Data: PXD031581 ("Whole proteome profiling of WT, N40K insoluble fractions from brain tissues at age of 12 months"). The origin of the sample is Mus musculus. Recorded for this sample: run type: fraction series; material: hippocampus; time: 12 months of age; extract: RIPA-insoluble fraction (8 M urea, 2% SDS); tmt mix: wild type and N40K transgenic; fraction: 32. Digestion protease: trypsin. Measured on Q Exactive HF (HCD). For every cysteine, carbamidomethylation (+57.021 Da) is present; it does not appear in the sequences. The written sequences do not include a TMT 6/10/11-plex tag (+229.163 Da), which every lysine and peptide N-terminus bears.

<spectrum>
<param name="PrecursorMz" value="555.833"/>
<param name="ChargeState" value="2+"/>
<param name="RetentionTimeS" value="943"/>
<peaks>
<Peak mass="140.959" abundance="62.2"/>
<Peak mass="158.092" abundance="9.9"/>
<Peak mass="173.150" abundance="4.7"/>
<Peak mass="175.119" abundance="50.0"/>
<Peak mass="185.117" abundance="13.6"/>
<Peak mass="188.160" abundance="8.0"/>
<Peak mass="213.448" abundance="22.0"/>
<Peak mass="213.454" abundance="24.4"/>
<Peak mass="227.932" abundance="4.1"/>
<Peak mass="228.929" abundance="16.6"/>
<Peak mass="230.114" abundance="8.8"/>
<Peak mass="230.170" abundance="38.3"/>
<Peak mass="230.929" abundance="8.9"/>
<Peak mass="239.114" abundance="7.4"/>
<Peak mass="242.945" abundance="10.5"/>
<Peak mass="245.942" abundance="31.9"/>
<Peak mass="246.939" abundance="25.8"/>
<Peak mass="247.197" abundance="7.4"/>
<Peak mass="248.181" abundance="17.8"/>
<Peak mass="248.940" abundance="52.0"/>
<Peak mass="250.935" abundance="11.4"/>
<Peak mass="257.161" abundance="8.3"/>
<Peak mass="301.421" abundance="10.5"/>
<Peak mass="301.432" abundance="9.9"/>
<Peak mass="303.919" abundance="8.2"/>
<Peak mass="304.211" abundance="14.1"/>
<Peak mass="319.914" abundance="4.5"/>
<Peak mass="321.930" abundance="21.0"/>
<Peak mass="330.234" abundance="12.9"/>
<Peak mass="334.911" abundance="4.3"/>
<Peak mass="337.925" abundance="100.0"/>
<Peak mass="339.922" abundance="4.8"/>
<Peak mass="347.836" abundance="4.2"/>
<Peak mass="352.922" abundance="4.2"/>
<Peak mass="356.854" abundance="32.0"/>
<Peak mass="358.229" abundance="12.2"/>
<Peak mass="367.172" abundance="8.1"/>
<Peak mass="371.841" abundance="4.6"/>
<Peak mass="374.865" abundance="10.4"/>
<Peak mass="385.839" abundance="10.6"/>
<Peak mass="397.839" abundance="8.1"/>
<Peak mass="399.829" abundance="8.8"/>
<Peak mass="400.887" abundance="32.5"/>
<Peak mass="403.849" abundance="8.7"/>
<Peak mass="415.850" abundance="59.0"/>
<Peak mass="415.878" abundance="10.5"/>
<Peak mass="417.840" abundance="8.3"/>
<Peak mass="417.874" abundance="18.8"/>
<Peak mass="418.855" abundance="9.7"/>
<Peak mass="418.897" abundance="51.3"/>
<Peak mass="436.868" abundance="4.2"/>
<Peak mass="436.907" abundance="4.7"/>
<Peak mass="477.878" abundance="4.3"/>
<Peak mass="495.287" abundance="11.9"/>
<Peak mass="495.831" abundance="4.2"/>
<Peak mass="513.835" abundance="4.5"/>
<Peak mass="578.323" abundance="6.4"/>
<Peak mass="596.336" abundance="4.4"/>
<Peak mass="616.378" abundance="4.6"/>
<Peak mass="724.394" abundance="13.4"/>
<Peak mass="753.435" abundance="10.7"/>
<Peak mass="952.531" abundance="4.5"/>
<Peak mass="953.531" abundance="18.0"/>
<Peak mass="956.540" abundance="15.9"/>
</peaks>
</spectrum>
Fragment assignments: y1 +R 175.12, y5 616.38, y6 +H 753.44, b1 +Q 358.23, b2 +H 495.29, b3 +T 596.34, b4 +Q 724.39, y1-NH3 158.09, y2-NH3 257.16, b3-H2O 578.32, a1 330.23, intact tag 230.17
Proposed sequence: QHTQIVR
Estimated probability: 0.90
Lower-ranked matches: nothing close
Modified residues: only the fixed ones; Formula: C45[13C]4H84N15[15N]O13; Calculated mass: 1109.6508 Da; Cleavages seen: 5 of 6; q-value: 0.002; Species: Mus musculus; Measured neutral mass: 1109.651 Da; Residues the ladder does not order: I5-V6